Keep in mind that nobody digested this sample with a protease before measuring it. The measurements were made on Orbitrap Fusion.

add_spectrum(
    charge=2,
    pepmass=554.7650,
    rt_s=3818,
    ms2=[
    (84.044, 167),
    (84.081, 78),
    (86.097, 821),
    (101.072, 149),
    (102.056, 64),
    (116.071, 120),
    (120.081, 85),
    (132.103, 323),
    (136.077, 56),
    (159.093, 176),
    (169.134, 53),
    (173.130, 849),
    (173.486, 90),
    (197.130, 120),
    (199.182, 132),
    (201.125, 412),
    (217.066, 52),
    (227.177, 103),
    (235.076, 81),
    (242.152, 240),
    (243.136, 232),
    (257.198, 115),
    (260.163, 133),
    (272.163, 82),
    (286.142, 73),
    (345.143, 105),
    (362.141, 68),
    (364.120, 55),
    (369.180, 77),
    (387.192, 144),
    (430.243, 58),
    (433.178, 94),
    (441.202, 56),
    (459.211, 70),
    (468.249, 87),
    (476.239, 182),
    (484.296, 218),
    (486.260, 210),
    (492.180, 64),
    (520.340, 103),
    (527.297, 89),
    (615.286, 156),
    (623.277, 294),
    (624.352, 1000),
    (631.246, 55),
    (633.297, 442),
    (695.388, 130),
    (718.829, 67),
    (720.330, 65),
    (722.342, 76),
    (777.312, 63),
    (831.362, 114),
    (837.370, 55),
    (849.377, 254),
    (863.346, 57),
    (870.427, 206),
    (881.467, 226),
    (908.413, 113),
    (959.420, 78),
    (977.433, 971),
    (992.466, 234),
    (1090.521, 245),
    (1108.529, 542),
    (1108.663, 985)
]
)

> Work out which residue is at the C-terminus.
L/I = leucine or isoleucine.

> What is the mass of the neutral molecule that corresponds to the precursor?
1107.515 Da, where the mass equals 2 times (m/z − 1.00728).

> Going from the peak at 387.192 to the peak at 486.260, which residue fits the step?
For a gap of 99.068, the match is valine (V), with residue mass 99.068.

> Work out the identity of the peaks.
84.04  immonium E-H2O
86.10  immonium L/I
101.07  immonium Q
102.06  immonium E
132.10  y1+
173.13  a2+
201.13  b2+
217.07  int M(ox)S-H2O
235.08  int M(ox)S
242.15  y2-H2O+
243.14  y2-NH3+
260.16  y2+
272.16  b3+
286.14  int ADV
345.14  int SEQ
362.14  int DVM(ox)
364.12  int M(ox)SE
369.18  b4-H2O+
387.19  b4+
433.18  int ADVM(ox)
459.21  y4-NH3+
468.25  b5-H2O+
476.24  y4+
486.26  b5+
492.18  int M(ox)SEQ
615.29  b6-H2O+
623.28  y5+
633.30  b6+
720.33  b7+
722.34  y6+
831.36  b8-H2O+
837.37  y7+
849.38  b8+
908.41  y8+
959.42  b9-H2O+
977.43  b9+
1108.53  precursor+

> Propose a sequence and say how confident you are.
SLADVM(ox)SEQL
How sure: very high
Probable second peptide in the scan: LLWAPPPSRA/2 at m/z 554.32, with b2+ 227.18, y4+ 430.24, b4+ 484.30, y5+ 527.30, y6+ 624.35, y7+ 695.39, y8+ 881.47